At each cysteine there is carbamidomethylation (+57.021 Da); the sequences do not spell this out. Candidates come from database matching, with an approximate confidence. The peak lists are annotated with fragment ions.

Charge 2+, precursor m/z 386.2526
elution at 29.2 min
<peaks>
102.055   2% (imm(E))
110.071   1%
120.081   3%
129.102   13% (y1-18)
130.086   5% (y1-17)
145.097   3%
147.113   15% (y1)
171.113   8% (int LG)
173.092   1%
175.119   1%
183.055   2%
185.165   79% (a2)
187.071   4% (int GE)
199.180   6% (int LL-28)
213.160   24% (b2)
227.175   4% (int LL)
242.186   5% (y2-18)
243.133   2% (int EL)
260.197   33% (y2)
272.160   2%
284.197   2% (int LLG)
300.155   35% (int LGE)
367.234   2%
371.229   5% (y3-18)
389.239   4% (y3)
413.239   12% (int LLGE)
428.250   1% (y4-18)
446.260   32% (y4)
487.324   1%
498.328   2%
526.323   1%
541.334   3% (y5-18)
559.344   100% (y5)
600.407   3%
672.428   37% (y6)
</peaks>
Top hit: VLLGELK (99%)
Formula: C36H66N8O10 | Theoretical neutral mass: 770.4902 Da | Mass error: +0.6 ppm | Cleavages seen: 6 of 6 | Source protein: Protein kinase C delta type (PRKCD, Q05655) | Position in protein: 363-369 | Species: Homo sapiens | Order not fixed by the main ion series: none

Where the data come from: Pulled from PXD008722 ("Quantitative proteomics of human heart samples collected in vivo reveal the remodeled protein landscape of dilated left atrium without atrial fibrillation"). The sample was prepared from Homo sapiens. Sample details: material: right atrium biopsy; clinical group: mitral valve regurgitation; fraction: 7. Digestion enzyme: trypsin. Which instrument and fragmentation? Q Exactive and HCD.